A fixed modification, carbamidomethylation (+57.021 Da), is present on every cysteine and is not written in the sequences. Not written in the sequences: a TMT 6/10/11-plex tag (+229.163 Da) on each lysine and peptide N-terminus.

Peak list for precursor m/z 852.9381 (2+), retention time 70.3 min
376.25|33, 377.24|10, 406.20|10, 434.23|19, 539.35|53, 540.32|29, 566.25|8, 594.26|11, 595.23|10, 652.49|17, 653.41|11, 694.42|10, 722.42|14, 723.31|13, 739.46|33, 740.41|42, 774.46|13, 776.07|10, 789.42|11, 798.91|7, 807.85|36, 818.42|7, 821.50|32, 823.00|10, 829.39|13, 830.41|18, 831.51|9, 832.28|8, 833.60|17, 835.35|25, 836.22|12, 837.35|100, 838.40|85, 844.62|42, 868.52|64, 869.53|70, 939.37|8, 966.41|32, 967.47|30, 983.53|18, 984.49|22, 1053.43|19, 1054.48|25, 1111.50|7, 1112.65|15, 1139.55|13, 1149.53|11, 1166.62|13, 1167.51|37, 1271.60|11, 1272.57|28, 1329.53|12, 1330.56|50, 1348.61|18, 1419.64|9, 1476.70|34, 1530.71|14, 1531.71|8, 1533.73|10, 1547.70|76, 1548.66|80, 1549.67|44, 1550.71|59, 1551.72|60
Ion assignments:
mz,ion
376.25,y1
377.24,y1 M+1
406.20,a2
434.23,b2
539.35,y2
566.25,a3
594.26,b3
652.49,y3
694.42,a4
722.42,b4 or y4-NH3
739.46,y4
837.35,b5
868.52,y5
966.41,b6
983.53,y6
1053.43,b7
1111.50,y7
1149.53,b8-NH3
1166.62,b8
1271.60,y8
1329.53,b9
Plausible peptides: {"GFCQDESIYK": "99%"}
Modifications: only the fixed ones
Intensity explained: 30%
Bond coverage: 8 of 9
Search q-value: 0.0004
Source protein: DNA topoisomerase 2-binding protein 1 (TOPBP1, Q92547)
Residues: 274-283
Taxon: Homo sapiens

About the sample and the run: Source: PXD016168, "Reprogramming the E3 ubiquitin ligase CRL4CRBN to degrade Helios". The sample under study is from Homo sapiens. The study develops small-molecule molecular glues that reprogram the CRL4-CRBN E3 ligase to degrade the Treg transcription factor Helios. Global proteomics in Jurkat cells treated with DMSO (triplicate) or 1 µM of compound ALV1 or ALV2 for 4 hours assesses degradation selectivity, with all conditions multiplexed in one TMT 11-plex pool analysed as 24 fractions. The sample: run type: fraction series; strain: Jurkat; material: cells; health: T-cell acute lymphoblastic leukemia cell line; time: 4 hours; tmt channels: vehicle (DMSO) x3, ALV1 1 µM, ALV2 1 µM; fraction: 2. Protease used: trypsin. Spectra were recorded on Orbitrap Fusion Lumos using CID fragmentation. Fragment tolerance: 0.5 m/z.